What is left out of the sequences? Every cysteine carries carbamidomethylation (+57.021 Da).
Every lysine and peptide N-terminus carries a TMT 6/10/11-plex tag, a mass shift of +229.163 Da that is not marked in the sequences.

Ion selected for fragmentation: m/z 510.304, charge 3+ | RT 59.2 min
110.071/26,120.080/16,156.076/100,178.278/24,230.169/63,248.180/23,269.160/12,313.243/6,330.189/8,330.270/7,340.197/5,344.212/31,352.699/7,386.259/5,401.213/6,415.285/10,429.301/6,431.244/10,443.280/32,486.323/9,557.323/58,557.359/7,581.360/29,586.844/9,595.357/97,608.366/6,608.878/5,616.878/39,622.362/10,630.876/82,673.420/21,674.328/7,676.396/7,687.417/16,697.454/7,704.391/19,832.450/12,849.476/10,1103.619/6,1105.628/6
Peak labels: y1 +H (156.076), y2 +I (269.160), y3 +A (340.197), y4 +K (697.454), b1 +N (344.212), b2 +V (443.280), b3 +N (557.323), b4 +F (704.391), b5 +Q (832.450), b6++ +K (595.357), b7++ +A (630.876), b8++ +I (687.417), b6-NH3++ (586.844), b7-NH3++ (622.362), a2 (415.285), a4 (676.396), int(KA) (429.301), int(QK) (486.323), int(QKA) (557.359), Imm-H (110.071), Imm-F (120.080), tag ion (230.169)
Best hit: NVNFQKAIH (99%)
Intensity explained: 74%
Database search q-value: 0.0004
Neutral mass: 1527.890 Da
Specificity: one end was not made by the enzyme

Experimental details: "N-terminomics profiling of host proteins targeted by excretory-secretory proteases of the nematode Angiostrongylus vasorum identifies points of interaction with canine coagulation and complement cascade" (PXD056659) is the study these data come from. Species listed for the study: Canis lupus familiaris and Angiostrongylus vasorum. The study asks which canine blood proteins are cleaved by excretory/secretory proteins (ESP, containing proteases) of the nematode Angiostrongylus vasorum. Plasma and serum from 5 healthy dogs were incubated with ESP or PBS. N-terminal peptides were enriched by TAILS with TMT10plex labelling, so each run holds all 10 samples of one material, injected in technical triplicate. Sample conditions: material: plasma (citrate); health: healthy; tmt channels: Angiostrongylus vasorum ESP-treated and PBS control, 5 dogs each; extract: post-polymer N-terminal peptides (TAILS). The digestion used trypsin. Instrument used: Orbitrap Fusion Lumos. Fragmentation used: HCD.